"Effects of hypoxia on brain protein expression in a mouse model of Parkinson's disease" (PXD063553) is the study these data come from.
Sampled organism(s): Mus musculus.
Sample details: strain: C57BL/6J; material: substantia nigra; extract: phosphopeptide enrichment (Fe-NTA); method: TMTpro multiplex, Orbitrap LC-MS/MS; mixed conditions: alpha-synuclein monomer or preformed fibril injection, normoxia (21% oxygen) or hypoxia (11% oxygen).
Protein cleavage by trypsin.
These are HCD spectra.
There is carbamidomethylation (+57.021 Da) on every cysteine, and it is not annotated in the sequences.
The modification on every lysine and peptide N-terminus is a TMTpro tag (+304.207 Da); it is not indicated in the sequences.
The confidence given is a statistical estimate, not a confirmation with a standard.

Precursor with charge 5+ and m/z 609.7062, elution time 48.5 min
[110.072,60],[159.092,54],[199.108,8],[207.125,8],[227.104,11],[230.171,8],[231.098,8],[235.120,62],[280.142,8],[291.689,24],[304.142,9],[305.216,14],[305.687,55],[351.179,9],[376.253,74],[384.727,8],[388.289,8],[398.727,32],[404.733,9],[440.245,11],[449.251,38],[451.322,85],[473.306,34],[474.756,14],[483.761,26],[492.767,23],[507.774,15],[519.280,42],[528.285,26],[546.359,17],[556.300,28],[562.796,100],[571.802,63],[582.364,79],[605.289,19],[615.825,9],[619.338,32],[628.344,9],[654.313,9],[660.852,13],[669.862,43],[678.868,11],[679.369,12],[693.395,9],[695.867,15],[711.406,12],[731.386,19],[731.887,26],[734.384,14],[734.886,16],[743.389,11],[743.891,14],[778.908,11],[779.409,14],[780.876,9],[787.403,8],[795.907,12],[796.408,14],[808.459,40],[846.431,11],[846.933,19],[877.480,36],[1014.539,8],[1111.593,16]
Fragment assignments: y1 = 451.32 | y2 = 582.36 | y2^2 = 291.69 | y3 = 711.41 | y4 = 808.46 | y4^2 = 404.73 | y7^2 = 605.29 | b1 = 376.25 | b2 = 473.31 | b3^2 = 305.69 | b4^2 = 398.73 | b5^2 = 449.25 | b6^2 = 492.77 | b7^2 = 528.29 | b8^2 = 571.80 | b9^2 = 628.34 | b10^2 = 678.87 | b11^2 = 743.39 | b12^2 = 778.91 | y3-18 = 693.40 | y5-98 = 877.48 | y6-98 = 1014.54 | y6-98^2 = 507.77 | y7-98 = 1111.59 | y7-98^2 = 556.30 | y10-98^2 = 695.87 | y11-98^2 = 731.39 | y12-98^2 = 795.91 | y13-98^2 = 846.43 | b5-18^2 = 440.25 | b6-18^2 = 483.76 | b7-18^2 = 519.28 | b8-18^2 = 562.80 | b9-18^2 = 619.34 | b10-18^2 = 669.86 | b11-18^2 = 734.38 | PE-28 internal = 199.11 | PH-28 internal = 207.13 | PE internal = 227.10 | TE internal = 231.10 | PH internal = 235.12 | AAH internal = 280.14 | AAAH internal = 351.18 | H immonium = 110.07 | W immonium = 159.09 | cleaved tag = 305.22 | b10^2 13C = 679.37 | y11-98^2 13C = 731.89 | b11-18^2 13C = 734.89 | b11^2 13C = 743.89 | b12^2 13C = 779.41 | y12-98^2 13C = 796.41 | y13-98^2 13C = 846.93
Potential peptides:
1. APHWTSASLTEAAAHPHS[Phospho]PEMK	99%
Formula: C119[13C]14H205N32[15N]4O41PS | Calculated monoisotopic mass: 3043.4872 Da | Error: +2.4 ppm | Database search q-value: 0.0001 | Organism: Mus musculus | Residues the ladder does not order: A13-H15, P16-S18